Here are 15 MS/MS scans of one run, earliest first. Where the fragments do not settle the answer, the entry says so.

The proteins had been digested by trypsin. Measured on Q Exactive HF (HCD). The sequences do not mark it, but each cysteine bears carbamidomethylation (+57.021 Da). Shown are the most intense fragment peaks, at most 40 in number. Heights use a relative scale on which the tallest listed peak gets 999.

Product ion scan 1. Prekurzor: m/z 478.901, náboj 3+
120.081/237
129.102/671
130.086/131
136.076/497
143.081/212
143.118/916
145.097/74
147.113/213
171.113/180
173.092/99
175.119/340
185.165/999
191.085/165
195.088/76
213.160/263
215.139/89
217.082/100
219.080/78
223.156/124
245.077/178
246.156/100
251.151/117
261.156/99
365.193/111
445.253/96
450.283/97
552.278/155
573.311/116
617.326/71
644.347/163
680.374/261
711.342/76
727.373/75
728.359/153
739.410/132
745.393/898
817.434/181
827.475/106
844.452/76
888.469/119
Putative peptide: AVDEMAHKETFR with an M+1 precursor
Probability correct: 99%
Peaks accounted for: Imm-F (120.08), a2 (143.12), b2 (171.11), y1 (175.12), y4 (552.28), y5 (680.37), y6 (817.43), y7 (888.47)

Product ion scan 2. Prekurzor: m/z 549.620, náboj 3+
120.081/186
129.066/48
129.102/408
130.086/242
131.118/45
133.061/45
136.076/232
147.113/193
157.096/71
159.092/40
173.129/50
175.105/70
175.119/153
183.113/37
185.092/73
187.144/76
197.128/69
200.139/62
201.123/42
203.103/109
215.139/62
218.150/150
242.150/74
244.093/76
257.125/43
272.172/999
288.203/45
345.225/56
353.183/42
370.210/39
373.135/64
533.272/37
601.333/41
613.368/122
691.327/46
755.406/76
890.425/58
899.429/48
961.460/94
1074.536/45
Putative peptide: TTIQQIAAQKDDDAK with an M+1 precursor
Probability correct: 99%
Peaks accounted for: y1-H2O (129.10), y1-NH3 (130.09), y1 (147.11), a2 (175.11), b2-H2O (185.09), y2-H2O (200.14), y2-NH3 (201.12), b2 (203.10), y2 (218.15), internal-IQQ (370.21), y6 (691.33), y8 (890.43), y9 (961.46), y10 (1074.54)

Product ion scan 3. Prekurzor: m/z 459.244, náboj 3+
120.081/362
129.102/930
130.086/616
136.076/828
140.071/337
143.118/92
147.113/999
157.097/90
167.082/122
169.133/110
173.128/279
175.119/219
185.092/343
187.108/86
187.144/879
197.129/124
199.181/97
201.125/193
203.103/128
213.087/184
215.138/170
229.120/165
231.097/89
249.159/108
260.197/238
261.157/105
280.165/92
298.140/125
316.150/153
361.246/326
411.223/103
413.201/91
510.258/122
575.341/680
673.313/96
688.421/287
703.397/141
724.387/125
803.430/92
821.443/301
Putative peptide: KLDDALEESINK with an M+1 precursor
Probability correct: 45%
Peaks accounted for: y1-H2O (129.10), y1-NH3 (130.09), y1 (147.11), y2 (261.16)

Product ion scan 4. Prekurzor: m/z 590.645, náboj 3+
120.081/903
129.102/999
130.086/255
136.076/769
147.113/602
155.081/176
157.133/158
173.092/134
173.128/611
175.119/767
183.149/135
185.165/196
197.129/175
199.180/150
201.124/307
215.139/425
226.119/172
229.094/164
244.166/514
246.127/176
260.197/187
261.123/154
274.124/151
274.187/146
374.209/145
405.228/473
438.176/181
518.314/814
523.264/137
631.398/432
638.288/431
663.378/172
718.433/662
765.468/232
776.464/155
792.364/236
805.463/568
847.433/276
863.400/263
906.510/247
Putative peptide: SIGHQDPGATSSLIMVR with an M+1 precursor
Probability correct: 90%
Peaks accounted for: internal-PG (155.08), internal-AT (173.09), a2 (173.13), y1 (175.12), b2 (201.12), internal-PGA (226.12), y2 (274.19), y3 (405.23), internal-GHQD (438.18), y4 (518.31), b5 (523.26), y5 (631.40), b6 (638.29), y6 (718.43), b8 (792.36), y7 (805.46), b9 (863.40), y8 (906.51)

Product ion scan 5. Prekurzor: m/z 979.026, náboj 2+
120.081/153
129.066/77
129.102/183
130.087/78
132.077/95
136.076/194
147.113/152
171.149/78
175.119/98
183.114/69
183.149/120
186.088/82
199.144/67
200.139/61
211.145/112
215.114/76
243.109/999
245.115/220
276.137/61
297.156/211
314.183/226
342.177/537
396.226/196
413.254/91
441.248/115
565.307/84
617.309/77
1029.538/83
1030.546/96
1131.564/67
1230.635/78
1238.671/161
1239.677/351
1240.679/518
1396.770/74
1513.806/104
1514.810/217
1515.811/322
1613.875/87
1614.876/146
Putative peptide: LGLVDEVVEENTVEAAIR with an M+1 precursor
Probability correct: 60%
Alternative assignments: QVDRLLAEGRIDDSLEK [10%]
Another sequence also explains some of the peaks.
Peaks accounted for, assuming the first: y1 (175.12), y4-NH3 (413.25), y10 (1131.56), y11 (1230.64)

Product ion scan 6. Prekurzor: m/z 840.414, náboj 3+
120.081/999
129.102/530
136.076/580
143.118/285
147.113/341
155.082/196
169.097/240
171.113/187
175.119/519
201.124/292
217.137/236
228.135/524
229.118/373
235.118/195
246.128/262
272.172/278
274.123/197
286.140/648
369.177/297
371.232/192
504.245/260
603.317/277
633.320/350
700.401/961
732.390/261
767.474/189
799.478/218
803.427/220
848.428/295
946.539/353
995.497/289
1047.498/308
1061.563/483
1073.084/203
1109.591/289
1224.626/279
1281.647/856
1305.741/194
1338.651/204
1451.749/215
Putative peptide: EFGVAVPN[Deamidated]GVPAFSVDEAVANAETK
Probability correct: 90%
Peaks accounted for: Imm-F (120.08), y1-H2O (129.10), y1 (147.11), internal-GVA (228.14), internal-VPN[Deamidated]G (369.18), b5 (504.25), b6 (603.32), y6 (633.32), y7 (732.39), y8 (803.43), y10 (1047.50)

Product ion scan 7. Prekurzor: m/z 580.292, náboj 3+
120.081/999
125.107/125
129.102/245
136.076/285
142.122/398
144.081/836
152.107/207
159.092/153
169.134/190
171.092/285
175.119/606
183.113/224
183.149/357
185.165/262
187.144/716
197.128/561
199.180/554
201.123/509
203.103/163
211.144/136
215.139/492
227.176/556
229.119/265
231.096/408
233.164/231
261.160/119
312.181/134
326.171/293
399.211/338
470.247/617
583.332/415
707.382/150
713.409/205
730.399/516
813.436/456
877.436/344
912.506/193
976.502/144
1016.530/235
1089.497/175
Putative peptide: LTEVADMVM[Oxidation]FLASHR with an M+3 precursor
Probability correct: 99%
Peaks accounted for: Imm-F (120.08), y1 (175.12), a2 (187.14), b2-H2O (197.13), internal-EV-CO (201.12), internal-TE-CO (203.10), b2 (215.14), internal-EV (229.12), internal-TE (231.10), internal-FL-CO (233.16), internal-FL (261.16), y2 (312.18), b3-H2O (326.17), y3 (399.21), y4 (470.25), y5 (583.33), y6 (730.40), y7-CH4SO (813.44), y7 (877.44), y8-CH4SO (912.51), y8 (976.50)

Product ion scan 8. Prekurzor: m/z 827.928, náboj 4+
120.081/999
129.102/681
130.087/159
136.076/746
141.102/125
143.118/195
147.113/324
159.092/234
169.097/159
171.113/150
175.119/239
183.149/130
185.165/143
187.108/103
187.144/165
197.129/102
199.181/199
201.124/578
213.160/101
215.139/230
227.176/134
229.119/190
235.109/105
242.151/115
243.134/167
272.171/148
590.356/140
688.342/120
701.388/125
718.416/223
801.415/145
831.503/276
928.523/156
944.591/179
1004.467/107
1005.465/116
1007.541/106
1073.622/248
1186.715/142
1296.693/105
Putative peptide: TRPFGEISEDDHKMSEFIIELLQSEVKK with an M+3 precursor
Probability correct: 90%
Peaks accounted for: Imm-F (120.08), y1-H2O (129.10), y1-NH3 (130.09), y1 (147.11), b4-NH3^2 (243.13), y5 (590.36), b6 (688.34), y6-NH3 (701.39), y6 (718.42), b7 (801.42), y7 (831.50), y8 (944.59), y9 (1073.62), y10 (1186.72)

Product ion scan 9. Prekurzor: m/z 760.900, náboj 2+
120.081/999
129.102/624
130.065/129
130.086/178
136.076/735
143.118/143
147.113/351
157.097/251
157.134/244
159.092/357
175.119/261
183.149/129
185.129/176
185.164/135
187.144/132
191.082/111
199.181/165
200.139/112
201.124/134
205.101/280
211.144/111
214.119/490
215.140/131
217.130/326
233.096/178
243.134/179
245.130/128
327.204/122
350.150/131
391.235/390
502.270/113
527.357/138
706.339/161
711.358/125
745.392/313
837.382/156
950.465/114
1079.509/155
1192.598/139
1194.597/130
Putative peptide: VNILEIMGEEPFK with an M+2 precursor
Probability correct: 99%
Peaks accounted for: Imm-F (120.08), y1-H2O (129.10), y1-NH3 (130.09), y1 (147.11), b2 (214.12), b3 (327.20), y3 (391.24), y4-H2O (502.27), y6 (706.34), y7 (837.38), y8 (950.47), y9 (1079.51), y10 (1192.60)

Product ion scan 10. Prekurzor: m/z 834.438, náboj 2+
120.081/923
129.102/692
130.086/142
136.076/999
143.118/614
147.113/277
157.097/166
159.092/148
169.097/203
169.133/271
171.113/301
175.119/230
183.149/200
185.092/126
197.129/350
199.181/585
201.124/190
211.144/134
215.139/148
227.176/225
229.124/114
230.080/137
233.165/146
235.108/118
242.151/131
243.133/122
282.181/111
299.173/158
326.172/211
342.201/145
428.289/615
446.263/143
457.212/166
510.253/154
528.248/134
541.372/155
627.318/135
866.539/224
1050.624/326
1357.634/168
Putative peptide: LLDTAFNLDAFKDLA with an M+1 precursor
Probability correct: 50%
Peaks accounted for: Imm-F (120.08), a2 (199.18), b2 (227.18), b3 (342.20), y4 (446.26)

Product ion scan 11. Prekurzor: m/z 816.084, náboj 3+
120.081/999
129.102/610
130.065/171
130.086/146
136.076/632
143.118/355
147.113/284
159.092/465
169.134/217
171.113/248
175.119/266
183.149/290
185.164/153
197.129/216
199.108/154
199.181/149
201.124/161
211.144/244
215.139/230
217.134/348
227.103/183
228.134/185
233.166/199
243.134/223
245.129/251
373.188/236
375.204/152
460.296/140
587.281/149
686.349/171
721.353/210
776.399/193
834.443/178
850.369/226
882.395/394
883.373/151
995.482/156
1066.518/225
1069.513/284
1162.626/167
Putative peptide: VDPFQVLDQN[Deamidated]GVGQLIQM[Oxidation]AVEK with an M+1 precursor
Probability correct: 55%
Peaks accounted for: Imm-F (120.08), y1-H2O (129.10), y1-NH3 (130.09), y1 (147.11), internal-PFQ (373.19), internal-FQV (375.20), b5 (587.28), b6 (686.35), y6 (721.35), y7 (834.44)

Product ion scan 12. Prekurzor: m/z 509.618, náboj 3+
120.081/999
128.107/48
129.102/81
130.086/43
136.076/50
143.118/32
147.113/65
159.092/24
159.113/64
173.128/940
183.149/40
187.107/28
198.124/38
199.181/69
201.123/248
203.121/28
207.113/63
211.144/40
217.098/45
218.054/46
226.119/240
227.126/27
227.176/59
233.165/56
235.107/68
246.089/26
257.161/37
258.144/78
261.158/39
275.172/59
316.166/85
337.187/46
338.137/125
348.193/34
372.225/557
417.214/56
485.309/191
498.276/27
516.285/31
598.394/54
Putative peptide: SIFSVMNFILPQK with an M+3 precursor
Probability correct: 99%
Peaks accounted for: Imm-F (120.08), y1-H2O (129.10), y1-NH3 (130.09), y1 (147.11), internal-SV-CO (159.11), a2 (173.13), internal-LP-CO (183.15), internal-SV (187.11), internal-PQ-CO (198.12), internal-IL-CO (199.18), b2 (201.12), internal-FS-CO (207.11), internal-LP (211.14), internal-FS-H2O (217.10), internal-PQ (226.12), internal-IL (227.18), internal-IF-CO (233.17), internal-FS (235.11), internal-MN (246.09), y2-H2O (257.16), y2-NH3 (258.14), internal-IF (261.16), y2 (275.17), b3 (348.19), y3 (372.23), b4-H2O (417.21), y4 (485.31), b5-H2O (516.29), y5 (598.39)

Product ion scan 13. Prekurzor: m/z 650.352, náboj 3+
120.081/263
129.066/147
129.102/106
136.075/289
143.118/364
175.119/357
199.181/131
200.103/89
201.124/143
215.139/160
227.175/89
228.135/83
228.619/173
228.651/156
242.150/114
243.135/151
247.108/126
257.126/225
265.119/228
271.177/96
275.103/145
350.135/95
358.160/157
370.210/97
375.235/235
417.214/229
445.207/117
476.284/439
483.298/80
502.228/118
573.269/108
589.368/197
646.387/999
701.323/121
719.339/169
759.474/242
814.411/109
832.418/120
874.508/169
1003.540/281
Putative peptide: EYGIGAQILEDLGLTSIR with an M+1 precursor
Probability correct: 99%
Peaks accounted for: internal-GA (129.07), Imm-Y (136.08), y1 (175.12), internal-IL-CO (199.18), internal-AQ (200.10), internal-SI (201.12), internal-LT (215.14), internal-IL (227.18), internal-GIG (228.14), internal-QI (242.15), internal-LE (243.14), internal-GAQ (257.13), a2 (265.12), y2-NH3 (271.18), b2-H2O (275.10), b3 (350.14), internal-LED (358.16), internal-IGAQ (370.21), y3 (375.24), b4-H2O (445.21), y4 (476.28), b5-H2O (502.23), b6-H2O (573.27), y5 (589.37), y6 (646.39), b7-H2O (701.32), b7 (719.34), y7 (759.47), b8-H2O (814.41), b8 (832.42), y8 (874.51), y9 (1003.54)

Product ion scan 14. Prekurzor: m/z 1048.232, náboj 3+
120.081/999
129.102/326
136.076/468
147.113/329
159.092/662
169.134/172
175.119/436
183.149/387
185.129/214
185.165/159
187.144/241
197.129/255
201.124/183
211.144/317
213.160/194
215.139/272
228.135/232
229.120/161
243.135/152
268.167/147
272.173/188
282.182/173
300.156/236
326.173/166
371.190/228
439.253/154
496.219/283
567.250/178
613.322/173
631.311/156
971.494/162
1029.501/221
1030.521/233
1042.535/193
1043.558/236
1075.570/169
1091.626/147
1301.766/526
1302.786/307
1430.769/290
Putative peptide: ALDALEPNKEVAGGFAAWPLDLLIDYVLK with an M+1 precursor
Probability correct: 85%
Alternative assignments: ALDALEPN[Deamidated]KEVAGGFAAWPLDLLIDYVLK [5%]
Deamidation and a 13C precursor both add about 1 Da.
Peaks accounted for, assuming the first: Imm-F (120.08), y1-H2O (129.10), Imm-Y (136.08), y1 (147.11), Imm-W (159.09), b2 (185.13), internal-VAG (228.14), b3 (300.16), internal-PLD (326.17), b4 (371.19), internal-PLDL (439.25), b6 (613.32), y9 (1091.63), y11 (1301.77)

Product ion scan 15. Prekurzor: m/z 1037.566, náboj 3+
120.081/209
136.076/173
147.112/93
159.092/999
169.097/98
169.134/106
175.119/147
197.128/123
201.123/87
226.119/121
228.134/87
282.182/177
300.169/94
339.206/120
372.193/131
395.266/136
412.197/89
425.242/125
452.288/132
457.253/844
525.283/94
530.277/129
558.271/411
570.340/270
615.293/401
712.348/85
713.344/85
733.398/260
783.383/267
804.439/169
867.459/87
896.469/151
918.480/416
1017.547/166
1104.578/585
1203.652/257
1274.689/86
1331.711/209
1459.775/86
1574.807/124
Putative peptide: QFLWGPALLISPVLDQGAVSVNAYLPNAR with an M+1 precursor
Probability correct: 90%
Peaks accounted for: Imm-F (120.08), Imm-Y (136.08), Imm-W (159.09), internal-PA (169.10), internal-PV-CO (169.13), y1 (175.12), internal-PV (197.13), internal-IS (201.12), internal-GPA (226.12), internal-GAV (228.13), internal-PAL (282.18), internal-LW (300.17), internal-GPAL (339.21), b3-NH3 (372.19), internal-PALL (395.27), internal-WGPA (412.20), internal-PVLD (425.24), y4 (457.25), b4-NH3 (558.27), y5 (570.34), b5-NH3 (615.29), b6-NH3 (712.35), y6 (733.40), b7-NH3 (783.38), y7 (804.44), b8-NH3 (896.47), y8 (918.48), y9 (1017.55), y10 (1104.58), y11 (1203.65), y12 (1274.69), y13 (1331.71), y14 (1459.78), y15 (1574.81)